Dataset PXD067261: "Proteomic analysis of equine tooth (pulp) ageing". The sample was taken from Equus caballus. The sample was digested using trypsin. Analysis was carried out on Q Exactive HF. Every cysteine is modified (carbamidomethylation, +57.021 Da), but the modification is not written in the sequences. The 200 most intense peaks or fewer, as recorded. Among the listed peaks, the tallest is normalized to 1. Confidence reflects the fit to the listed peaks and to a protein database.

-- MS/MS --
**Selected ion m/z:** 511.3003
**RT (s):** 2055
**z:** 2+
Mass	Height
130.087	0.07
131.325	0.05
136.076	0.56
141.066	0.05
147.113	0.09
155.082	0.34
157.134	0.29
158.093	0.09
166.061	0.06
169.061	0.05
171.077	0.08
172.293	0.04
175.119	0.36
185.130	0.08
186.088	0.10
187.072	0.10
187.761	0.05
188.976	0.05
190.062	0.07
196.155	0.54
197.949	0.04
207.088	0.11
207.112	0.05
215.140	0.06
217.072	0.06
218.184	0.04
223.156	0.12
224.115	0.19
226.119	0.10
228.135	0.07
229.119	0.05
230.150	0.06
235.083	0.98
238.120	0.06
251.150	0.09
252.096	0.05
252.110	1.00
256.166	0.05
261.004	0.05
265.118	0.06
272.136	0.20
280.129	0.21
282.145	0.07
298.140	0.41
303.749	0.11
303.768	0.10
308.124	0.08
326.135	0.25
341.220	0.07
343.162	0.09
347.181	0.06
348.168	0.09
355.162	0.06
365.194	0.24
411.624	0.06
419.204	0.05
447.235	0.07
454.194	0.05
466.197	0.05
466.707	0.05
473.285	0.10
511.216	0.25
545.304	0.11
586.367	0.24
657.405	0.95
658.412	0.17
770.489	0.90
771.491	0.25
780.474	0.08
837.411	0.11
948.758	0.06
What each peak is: y1 +R (175.12), y4 +ALN (473.29), y5 +L (586.37), y6 +A (657.41), y7 +L (770.49), b2 +NH (252.11), b3 +L (365.19), y1-NH3 (158.09), y2-NH3 (272.14), b2-NH3 (235.08), b3-H2O (347.18), b3-NH3 (348.17), b4-NH3 (419.20), a2 (224.12), internal LA-CO (157.13), internal LA (185.13), internal HL-CO (223.16), internal LN (228.14), internal HL (251.15), internal ALA (256.17), y6 iso1 (658.41), y7 iso1 (771.49)
Assignment: NHLALALNR
Assignment confidence: very high
Alternative assignments: n/a
PTMs: none; Precursor error: +3.1 ppm; Bonds covered: 5 of 8; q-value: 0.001; Organism: Equus caballus